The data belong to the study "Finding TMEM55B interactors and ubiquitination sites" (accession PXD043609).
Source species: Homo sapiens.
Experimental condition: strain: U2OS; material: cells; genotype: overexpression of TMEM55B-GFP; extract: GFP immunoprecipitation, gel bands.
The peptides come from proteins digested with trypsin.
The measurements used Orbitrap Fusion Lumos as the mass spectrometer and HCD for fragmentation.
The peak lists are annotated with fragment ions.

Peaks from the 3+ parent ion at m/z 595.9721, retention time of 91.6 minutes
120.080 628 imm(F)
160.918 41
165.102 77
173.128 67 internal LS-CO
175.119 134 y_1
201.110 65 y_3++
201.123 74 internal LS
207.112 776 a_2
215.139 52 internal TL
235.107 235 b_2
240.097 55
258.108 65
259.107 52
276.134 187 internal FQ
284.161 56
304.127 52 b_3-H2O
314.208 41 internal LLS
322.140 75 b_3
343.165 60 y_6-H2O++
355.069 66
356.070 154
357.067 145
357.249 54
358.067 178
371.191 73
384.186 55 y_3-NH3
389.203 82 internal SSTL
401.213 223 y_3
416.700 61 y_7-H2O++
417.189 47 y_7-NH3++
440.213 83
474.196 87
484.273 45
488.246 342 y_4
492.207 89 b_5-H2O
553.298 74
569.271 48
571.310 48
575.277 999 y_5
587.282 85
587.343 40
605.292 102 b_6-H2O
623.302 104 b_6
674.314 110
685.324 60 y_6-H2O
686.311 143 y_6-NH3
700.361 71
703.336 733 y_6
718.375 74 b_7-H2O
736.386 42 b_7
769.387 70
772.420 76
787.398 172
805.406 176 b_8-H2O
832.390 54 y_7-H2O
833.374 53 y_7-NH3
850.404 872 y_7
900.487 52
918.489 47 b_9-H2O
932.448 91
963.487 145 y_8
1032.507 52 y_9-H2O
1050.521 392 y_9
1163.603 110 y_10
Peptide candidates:
1. SFSSTLLSIFQSSPER | 0.50
2. SFSSTLLSLFQSSPER | 0.50
The sequence fits with Ile and with Leu.